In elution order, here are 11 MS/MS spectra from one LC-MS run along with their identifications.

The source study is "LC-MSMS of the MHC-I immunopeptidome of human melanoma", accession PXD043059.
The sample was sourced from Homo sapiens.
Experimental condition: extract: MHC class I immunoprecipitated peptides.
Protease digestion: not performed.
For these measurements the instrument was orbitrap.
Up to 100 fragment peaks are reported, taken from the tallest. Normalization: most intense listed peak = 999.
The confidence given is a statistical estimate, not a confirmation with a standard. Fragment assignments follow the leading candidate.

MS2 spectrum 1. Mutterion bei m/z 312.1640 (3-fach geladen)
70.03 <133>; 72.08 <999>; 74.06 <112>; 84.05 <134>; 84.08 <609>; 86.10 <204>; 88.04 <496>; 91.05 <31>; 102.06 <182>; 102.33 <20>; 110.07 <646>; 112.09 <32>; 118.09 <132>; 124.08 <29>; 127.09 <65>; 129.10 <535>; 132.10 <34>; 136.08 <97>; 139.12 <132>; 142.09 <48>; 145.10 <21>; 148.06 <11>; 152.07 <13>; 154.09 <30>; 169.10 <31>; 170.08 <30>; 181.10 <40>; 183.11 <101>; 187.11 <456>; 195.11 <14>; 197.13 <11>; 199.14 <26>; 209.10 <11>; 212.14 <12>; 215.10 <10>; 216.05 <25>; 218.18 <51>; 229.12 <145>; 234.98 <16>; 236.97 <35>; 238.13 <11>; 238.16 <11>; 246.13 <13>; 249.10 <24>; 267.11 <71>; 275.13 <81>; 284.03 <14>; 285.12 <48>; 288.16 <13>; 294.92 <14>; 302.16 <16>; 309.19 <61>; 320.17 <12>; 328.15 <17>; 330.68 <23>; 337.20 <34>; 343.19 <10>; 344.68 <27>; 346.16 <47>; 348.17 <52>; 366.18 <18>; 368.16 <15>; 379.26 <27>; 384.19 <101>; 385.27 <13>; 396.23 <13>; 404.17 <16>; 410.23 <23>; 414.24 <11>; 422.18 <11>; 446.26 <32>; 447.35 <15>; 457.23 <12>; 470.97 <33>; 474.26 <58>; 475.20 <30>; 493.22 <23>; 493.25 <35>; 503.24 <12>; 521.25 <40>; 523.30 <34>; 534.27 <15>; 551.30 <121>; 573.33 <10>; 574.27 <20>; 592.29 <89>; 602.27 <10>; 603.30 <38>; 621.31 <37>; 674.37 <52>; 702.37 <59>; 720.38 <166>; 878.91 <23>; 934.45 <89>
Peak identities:
* 118.09 = y1
* 384.19 = y3
* 521.25 = y4
* 592.29 = y5
* 720.38 = y6
* 410.23 = y7(2+)
* 215.10 = b2
* 414.24 = b4
* 551.30 = b5
* 344.68 = b6(2+)
* 229.12 = y2-H2O
* 366.18 = y3-H2O
* 503.24 = y4-H2O
* 574.27 = y5-H2O
* 702.37 = y6-H2O
* 396.23 = b4-H2O
* 534.27 = b5-NH3
* 88.04 = a1
* 187.11 = a2
* 523.30 = a5
* 209.10 = int(AH)
* 249.10 = int(HE-H2O)
* 267.11 = int(HE)
* 275.13 = int(HH)
* 337.20 = int(KAH)
* 346.16 = int(AHH)
* 404.17 = int(HHE)
* 474.26 = int(KAHH)
* 475.20 = int(AHHE)
* 72.08 = immonium V
* 84.05 = immonium E-H2O
* 84.08 = immonium K-NH3
* 102.06 = immonium E
* 110.07 = immonium H
Likeliest peptide: DVKAHHEV (0.99)
Modified residues: none
Elemental formula: C40H63N13O13
Theoretical neutral mass: 933.4668 Da
Neutral mass: 933.470 Da

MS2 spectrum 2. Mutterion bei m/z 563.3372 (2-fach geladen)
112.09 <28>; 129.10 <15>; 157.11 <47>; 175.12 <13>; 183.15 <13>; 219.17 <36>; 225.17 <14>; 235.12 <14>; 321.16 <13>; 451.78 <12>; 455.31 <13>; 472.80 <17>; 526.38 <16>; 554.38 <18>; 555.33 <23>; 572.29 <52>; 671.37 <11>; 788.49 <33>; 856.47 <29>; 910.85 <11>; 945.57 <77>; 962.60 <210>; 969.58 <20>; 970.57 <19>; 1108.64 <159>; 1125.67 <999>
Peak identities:
* 572.29 = y4
* 671.37 = y5
* 856.47 = y7
* 969.58 = y8
* 455.31 = b4
* 554.38 = b5
* 788.49 = b7
* 472.80 = b8(2+)
* 321.16 = y2-NH3
* 1125.67 = precursor
* 112.09 = immonium R-NH3
Likeliest peptide: RLGKVPHRY (0.90)
Modified residues: none
Elemental formula: C51H84N18O11
Theoretical neutral mass: 1124.6567 Da
Neutral mass: 1124.660 Da

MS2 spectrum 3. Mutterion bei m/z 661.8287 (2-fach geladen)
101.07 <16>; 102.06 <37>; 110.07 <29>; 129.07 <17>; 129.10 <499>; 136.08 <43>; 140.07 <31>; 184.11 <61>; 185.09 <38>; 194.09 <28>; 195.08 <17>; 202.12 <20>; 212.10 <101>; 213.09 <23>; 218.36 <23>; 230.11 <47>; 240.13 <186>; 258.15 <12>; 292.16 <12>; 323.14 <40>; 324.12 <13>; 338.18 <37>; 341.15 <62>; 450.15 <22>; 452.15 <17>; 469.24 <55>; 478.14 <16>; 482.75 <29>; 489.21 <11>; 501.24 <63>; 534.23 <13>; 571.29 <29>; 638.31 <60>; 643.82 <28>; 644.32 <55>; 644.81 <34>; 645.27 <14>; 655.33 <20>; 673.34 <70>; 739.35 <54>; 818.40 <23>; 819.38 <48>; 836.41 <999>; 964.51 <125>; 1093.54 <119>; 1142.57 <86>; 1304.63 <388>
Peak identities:
* 338.18 = y2
* 501.24 = y3
* 638.31 = y4
* 739.35 = y5
* 836.41 = y6
* 964.51 = y7
* 482.75 = y7(2+)
* 1093.54 = y8
* 230.11 = b2
* 571.29 = b9(2+)
* 818.40 = y6-H2O
* 819.38 = y6-NH3
* 212.10 = b2-H2O
* 213.09 = b2-NH3
* 341.15 = b3-H2O
* 469.24 = b4-H2O
* 101.07 = a1
* 202.12 = a2
* 240.13 = int(EK-H2O)
* 258.15 = int(EK)
* 655.33 = int(PTHYR)
* 102.06 = immonium E
* 110.07 = immonium H
* 136.08 = immonium Y
Likeliest peptide: QTEKPTHYRY (0.99)
Modified residues: none
Elemental formula: C59H87N17O18
Theoretical neutral mass: 1321.6415 Da
Neutral mass: 1321.643 Da

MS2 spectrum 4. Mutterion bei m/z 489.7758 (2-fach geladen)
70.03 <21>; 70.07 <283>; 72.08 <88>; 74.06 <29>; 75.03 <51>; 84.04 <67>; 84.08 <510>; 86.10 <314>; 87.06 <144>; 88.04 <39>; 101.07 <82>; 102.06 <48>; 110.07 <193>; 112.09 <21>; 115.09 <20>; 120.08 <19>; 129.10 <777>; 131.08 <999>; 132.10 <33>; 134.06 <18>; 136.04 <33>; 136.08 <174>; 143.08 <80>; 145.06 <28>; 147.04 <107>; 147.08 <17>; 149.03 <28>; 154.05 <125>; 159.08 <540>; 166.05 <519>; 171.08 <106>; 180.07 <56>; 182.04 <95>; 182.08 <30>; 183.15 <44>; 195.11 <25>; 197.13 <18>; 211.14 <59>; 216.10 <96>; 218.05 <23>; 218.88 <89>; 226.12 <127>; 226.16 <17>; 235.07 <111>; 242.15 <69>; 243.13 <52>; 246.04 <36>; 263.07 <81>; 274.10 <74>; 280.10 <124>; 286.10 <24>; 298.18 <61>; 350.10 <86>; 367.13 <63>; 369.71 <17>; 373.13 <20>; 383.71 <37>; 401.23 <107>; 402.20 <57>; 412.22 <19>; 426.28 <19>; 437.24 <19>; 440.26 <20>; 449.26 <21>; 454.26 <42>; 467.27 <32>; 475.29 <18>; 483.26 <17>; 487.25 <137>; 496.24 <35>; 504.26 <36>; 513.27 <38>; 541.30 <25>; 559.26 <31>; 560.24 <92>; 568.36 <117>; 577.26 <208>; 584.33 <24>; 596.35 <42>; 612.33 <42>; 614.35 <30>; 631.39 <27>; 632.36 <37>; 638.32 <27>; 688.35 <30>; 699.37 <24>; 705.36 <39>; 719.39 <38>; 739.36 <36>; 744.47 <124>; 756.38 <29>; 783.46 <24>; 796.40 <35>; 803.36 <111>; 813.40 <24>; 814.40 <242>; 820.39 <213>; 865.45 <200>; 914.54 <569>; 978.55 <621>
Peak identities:
* 132.10 = y1
* 475.29 = y4
* 631.39 = y5
* 744.47 = y6
* 235.07 = b2
* 504.26 = b4
* 632.36 = b5
* 719.39 = b6
* 242.15 = y2-H2O
* 243.13 = y2-NH3
* 171.08 = b2-CH4SO
* 440.26 = b4-CH4SO
* 568.36 = b5-CH4SO
* 614.35 = b5-H2O
* 978.55 = precursor
* 84.04 = immonium Q-NH3
* 84.08 = immonium K-NH3
* 86.10 = immonium L/I
* 101.07 = immonium Q
* 112.09 = immonium R-NH3
Likeliest peptide: SM[+15.9949]LRKSQL (0.90)
Modified residues: oxidation on M2
Elemental formula: C40H75N13O13S
Theoretical neutral mass: 977.5328 Da
Neutral mass: 977.537 Da
Further peaks fit a co-eluting peptide: SADKPLSNM[+15.9949] (2+), giving b2 159.08, y1 166.05, b3 274.10, y2 280.10, y3 367.13, b4 402.20, y5 577.26, b6 612.33, b7 699.37, y6 705.36, y7 820.39

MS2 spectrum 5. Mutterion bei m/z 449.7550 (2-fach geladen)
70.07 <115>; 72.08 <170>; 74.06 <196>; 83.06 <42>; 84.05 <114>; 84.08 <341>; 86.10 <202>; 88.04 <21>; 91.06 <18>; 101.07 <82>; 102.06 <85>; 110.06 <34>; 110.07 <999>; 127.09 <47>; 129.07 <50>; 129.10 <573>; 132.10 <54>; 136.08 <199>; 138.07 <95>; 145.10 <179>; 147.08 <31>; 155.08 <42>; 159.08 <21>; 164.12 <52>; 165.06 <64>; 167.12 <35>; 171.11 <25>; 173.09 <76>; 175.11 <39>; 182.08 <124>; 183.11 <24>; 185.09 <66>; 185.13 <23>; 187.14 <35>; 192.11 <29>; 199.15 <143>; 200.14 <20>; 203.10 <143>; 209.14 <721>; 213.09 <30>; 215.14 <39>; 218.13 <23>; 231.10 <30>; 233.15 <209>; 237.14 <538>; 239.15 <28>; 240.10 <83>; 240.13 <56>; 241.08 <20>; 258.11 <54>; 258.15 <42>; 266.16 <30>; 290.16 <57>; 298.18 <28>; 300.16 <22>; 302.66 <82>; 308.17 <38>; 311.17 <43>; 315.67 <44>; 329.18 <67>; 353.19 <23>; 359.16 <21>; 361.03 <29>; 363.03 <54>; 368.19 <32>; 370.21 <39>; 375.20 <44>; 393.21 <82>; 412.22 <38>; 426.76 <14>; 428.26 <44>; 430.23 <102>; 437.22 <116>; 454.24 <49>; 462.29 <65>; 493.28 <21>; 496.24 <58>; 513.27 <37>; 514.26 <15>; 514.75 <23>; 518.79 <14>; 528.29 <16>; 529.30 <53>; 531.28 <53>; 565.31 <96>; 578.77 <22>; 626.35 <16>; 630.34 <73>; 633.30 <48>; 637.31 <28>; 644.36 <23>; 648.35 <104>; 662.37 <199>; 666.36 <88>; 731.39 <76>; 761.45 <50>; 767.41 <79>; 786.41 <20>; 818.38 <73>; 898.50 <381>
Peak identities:
* 132.10 = y1
* 233.15 = y2
* 462.29 = y4
* 662.37 = y6
* 761.45 = y7
* 237.14 = b2
* 308.17 = b3
* 437.22 = b4
* 565.31 = b5
* 666.36 = b6
* 767.41 = b7
* 215.14 = y2-H2O
* 644.36 = y6-H2O
* 290.16 = b3-H2O
* 648.35 = b6-H2O
* 375.20 = b7-H2O(2+)
* 209.14 = a2
* 898.50 = precursor
* 171.11 = int(VA)
* 175.11 = int(TT-CO)
* 185.09 = int(TT-H2O)
* 203.10 = int(TT)
* 240.13 = int(EK-H2O)
* 258.15 = int(EK)
* 300.16 = int(VAE)
* 311.17 = int(AEK-H2O)
* 329.18 = int(AEK)
* 430.23 = int(AEKT)
* 72.08 = immonium V
* 74.06 = immonium T
* 84.05 = immonium E-H2O
* 84.08 = immonium K-NH3
* 86.10 = immonium L/I
* 102.06 = immonium E
* 110.07 = immonium H
Likeliest peptide: HVAEKTTL (0.99)
Modified residues: none
Elemental formula: C39H67N11O13
Theoretical neutral mass: 897.4920 Da
Neutral mass: 897.495 Da

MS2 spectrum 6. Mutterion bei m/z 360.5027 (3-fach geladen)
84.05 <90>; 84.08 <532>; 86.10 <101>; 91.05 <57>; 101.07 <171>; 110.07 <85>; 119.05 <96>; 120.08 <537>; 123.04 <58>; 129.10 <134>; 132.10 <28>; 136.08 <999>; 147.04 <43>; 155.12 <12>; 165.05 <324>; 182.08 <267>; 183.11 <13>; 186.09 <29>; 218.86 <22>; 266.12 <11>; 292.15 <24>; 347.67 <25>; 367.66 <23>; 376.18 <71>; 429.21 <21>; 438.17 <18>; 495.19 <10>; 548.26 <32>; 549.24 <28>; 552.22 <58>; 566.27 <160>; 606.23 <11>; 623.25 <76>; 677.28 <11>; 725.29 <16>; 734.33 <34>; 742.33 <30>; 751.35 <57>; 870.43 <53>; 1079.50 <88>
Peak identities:
* 182.08 = y1
* 429.21 = b4
* 566.27 = b5
* 347.67 = b6(2+)
* 751.35 = b7
* 376.18 = b7(2+)
* 183.11 = b2-NH3
* 548.26 = b5-H2O
* 549.24 = b5-NH3
* 734.33 = b7-NH3
* 367.66 = b7-NH3(2+)
* 1079.50 = precursor
* 186.09 = int(AN)
* 266.12 = int(HQ)
* 438.17 = int(ANDH)
* 495.19 = int(NDHQ)
* 84.05 = immonium Q-NH3
* 84.08 = immonium K-NH3
* 101.07 = immonium Q
* 110.07 = immonium H
* 120.08 = immonium F
* 136.08 = immonium Y
Likeliest peptide: KANDHQGFY (0.99)
Modified residues: none
Elemental formula: C48H66N14O15
Theoretical neutral mass: 1078.4832 Da
Neutral mass: 1078.486 Da

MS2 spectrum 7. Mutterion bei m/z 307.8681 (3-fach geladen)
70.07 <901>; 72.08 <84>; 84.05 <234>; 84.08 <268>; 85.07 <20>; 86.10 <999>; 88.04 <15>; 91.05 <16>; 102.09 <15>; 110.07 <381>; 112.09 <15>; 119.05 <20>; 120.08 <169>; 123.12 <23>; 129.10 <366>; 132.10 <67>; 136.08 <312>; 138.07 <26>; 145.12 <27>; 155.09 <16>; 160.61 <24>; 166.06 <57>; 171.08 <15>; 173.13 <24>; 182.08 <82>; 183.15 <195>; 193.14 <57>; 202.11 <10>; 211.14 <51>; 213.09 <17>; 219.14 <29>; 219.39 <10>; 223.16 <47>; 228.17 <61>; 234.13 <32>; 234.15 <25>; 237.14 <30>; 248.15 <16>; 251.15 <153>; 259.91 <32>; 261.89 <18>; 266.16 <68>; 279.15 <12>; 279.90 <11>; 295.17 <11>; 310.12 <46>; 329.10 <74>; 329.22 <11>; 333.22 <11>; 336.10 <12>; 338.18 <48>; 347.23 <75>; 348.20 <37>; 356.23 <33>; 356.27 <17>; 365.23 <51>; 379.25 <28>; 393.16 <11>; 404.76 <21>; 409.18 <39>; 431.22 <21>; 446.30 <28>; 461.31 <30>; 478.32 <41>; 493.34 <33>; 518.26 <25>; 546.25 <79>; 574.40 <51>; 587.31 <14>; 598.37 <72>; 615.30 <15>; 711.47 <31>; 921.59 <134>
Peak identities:
* 132.10 = y1
* 219.14 = y2
* 347.23 = y3
* 446.30 = y4
* 574.40 = y5
* 356.23 = y6(2+)
* 211.14 = b2
* 348.20 = b3
* 329.22 = y3-H2O
* 183.15 = a2
* 921.59 = precursor
* 223.16 = int(LH-CO)
* 228.17 = int(KV)
* 251.15 = int(LH)
* 266.16 = int(HK)
* 365.23 = int(HKV)
* 70.07 = immonium P
* 72.08 = immonium V
* 84.08 = immonium K-NH3
* 86.10 = immonium L/I
* 110.07 = immonium H
Likeliest peptide: PLHKVKSL (0.99)
Modified residues: none
Elemental formula: C43H76N12O10
Theoretical neutral mass: 920.5807 Da
Neutral mass: 920.582 Da

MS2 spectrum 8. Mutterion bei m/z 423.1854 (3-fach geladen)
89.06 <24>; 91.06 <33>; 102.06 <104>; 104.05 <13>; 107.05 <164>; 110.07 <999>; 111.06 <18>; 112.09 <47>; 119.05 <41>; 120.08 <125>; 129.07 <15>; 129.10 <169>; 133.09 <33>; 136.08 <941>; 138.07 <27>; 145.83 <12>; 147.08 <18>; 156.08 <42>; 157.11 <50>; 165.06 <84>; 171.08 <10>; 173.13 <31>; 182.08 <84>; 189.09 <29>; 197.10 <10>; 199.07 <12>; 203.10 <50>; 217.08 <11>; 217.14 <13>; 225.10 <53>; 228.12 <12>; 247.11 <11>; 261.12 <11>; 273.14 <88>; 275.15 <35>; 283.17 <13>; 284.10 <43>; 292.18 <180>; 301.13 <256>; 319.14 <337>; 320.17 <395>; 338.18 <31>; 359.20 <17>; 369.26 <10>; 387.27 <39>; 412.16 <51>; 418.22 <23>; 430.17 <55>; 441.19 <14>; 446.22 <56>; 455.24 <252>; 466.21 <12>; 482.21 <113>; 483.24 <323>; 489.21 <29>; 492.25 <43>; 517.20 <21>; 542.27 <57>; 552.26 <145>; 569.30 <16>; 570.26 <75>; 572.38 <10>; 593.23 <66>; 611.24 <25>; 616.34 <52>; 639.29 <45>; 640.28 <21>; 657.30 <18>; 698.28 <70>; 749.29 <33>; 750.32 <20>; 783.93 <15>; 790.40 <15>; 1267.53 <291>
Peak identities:
* 182.08 = y1
* 319.14 = y2
* 482.21 = y3
* 611.24 = y4
* 698.28 = y5
* 320.17 = b2
* 483.24 = b3
* 570.26 = b4
* 657.30 = b5
* 301.13 = y2-H2O
* 593.23 = y4-H2O
* 466.21 = b3-NH3
* 552.26 = b4-H2O
* 639.29 = b5-H2O
* 640.28 = b5-NH3
* 292.18 = a2
* 455.24 = a3
* 542.27 = a4
* 189.09 = int(SE-CO)
* 199.07 = int(SE-H2O)
* 217.08 = int(SE)
* 412.16 = int(EYH-H2O)
* 430.17 = int(EYH)
* 517.20 = int(SEYH)
* 102.06 = immonium E
* 110.07 = immonium H
* 112.09 = immonium R-NH3
* 136.08 = immonium Y
Likeliest peptide: RYYSSEYHY (0.99)
Modified residues: none
Elemental formula: C59H74N14O18
Theoretical neutral mass: 1266.5306 Da
Neutral mass: 1266.534 Da

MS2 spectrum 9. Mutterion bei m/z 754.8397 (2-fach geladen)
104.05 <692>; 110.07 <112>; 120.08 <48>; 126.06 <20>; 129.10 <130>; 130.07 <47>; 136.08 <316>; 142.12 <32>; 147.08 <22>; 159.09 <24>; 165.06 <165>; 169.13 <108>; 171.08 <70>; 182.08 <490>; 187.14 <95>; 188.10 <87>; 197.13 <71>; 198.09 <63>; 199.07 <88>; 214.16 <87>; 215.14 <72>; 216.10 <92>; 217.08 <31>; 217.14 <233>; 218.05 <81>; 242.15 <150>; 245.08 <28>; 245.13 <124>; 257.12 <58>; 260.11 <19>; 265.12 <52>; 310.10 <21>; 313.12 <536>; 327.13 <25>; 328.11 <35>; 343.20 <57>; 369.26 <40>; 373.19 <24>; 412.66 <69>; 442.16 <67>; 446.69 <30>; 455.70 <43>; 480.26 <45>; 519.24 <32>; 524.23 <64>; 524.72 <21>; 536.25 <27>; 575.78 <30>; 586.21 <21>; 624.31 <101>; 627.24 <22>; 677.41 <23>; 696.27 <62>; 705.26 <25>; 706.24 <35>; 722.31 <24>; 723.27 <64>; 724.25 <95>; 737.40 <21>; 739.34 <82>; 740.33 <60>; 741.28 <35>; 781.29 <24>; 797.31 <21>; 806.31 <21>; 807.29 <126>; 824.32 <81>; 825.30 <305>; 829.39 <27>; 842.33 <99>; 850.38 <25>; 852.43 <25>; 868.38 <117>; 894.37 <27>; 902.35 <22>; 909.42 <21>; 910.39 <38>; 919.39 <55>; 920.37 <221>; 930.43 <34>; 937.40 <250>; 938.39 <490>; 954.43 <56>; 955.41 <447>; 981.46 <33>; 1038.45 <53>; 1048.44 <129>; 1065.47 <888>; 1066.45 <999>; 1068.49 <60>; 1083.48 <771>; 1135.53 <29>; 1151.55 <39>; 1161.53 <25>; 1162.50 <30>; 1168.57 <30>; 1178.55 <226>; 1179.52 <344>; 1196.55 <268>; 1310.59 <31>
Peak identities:
* 182.08 = y1
* 313.12 = y2
* 868.38 = b8
* 1083.48 = b10
* 1196.55 = b11
* 824.32 = y7-NH3
* 850.38 = b8-H2O
* 1065.47 = b10-H2O
* 1178.55 = b11-H2O
* 1179.52 = b11-NH3
* 1168.57 = a11
* 188.10 = int(QS-CO)
* 198.09 = int(QS-H2O)
* 216.10 = int(QS)
* 217.14 = int(IM-CO)
* 245.13 = int(IM)
* 136.08 = immonium Y
* 159.09 = immonium W
Likeliest peptide: AWGQPQCPQSIMY (0.85)
Modified residues: none
Elemental formula: C67H97N17O19S2
Theoretical neutral mass: 1507.6588 Da
Neutral mass: 1507.665 Da

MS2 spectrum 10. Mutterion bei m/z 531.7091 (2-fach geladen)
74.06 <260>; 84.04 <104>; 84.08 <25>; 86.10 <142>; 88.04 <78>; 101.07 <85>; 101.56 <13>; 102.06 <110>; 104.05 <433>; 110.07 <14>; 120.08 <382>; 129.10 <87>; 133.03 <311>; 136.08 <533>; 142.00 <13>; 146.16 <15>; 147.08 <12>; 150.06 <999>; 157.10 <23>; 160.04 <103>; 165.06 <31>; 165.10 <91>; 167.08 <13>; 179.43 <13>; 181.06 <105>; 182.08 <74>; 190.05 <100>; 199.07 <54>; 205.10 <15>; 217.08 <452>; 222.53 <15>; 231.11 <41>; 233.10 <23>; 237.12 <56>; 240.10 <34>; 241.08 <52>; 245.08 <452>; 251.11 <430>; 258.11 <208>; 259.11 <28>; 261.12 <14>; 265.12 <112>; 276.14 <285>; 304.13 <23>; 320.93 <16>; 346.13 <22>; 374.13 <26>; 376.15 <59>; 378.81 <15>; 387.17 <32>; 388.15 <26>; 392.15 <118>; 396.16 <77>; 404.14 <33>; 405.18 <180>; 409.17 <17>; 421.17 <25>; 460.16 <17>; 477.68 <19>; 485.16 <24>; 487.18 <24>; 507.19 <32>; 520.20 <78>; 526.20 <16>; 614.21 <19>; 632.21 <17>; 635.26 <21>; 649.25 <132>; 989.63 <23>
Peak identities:
* 150.06 = y1
* 251.11 = y2
* 245.08 = b2
* 392.15 = b3
* 520.20 = b4
* 649.25 = b5
* 233.10 = y2-H2O
* 396.16 = y3-H2O
* 374.13 = b3-H2O
* 632.21 = b5-NH3
* 88.04 = a1
* 217.08 = a2
* 237.12 = int(YT-CO)
* 240.10 = int(QE-H2O)
* 258.11 = int(QE)
* 265.12 = int(YT)
* 276.14 = int(FQ)
* 387.17 = int(EFQ-H2O)
* 405.18 = int(EFQ)
* 421.17 = int(QEY)
* 74.06 = immonium T
* 84.04 = immonium E-H2O
* 101.07 = immonium Q
* 102.06 = immonium E
* 104.05 = immonium M
* 120.08 = immonium F
* 136.08 = immonium Y
Likeliest peptide: DEFQEYTM (0.99)
Modified residues: none
Elemental formula: C46H63N9O18S
Theoretical neutral mass: 1061.4012 Da
Neutral mass: 1061.404 Da

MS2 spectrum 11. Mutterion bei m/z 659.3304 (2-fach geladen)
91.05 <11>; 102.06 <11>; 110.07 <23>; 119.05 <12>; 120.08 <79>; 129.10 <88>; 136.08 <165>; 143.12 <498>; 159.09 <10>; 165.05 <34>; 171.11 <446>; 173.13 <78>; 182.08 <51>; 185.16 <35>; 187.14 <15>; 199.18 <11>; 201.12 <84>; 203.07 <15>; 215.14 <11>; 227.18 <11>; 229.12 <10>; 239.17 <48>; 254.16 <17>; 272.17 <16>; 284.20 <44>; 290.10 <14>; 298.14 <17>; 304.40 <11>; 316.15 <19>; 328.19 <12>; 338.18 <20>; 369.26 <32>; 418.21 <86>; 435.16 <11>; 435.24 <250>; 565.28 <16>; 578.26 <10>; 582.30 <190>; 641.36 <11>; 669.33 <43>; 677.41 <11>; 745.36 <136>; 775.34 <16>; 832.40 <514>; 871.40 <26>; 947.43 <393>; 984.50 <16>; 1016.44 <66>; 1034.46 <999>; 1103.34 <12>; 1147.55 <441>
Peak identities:
* 182.08 = y1
* 338.18 = y2
* 435.24 = y3
* 582.30 = y4
* 745.36 = y5
* 832.40 = y6
* 947.43 = y7
* 1034.46 = y8
* 1147.55 = y9
* 171.11 = b2
* 284.20 = b3
* 418.21 = y3-NH3
* 565.28 = y4-NH3
* 1016.44 = y8-H2O
* 143.12 = a2
* 173.13 = int(IS-CO)
* 201.12 = int(IS)
* 203.07 = int(SD)
* 254.16 = int(PR)
* 290.10 = int(SDS)
* 298.14 = int(ISD-H2O)
* 316.15 = int(ISD)
* 120.08 = immonium F
* 136.08 = immonium Y
Likeliest peptide: AVISDSYFPRY (0.99)
Modified residues: none
Elemental formula: C62H88N14O18
Theoretical neutral mass: 1316.6401 Da
Neutral mass: 1316.646 Da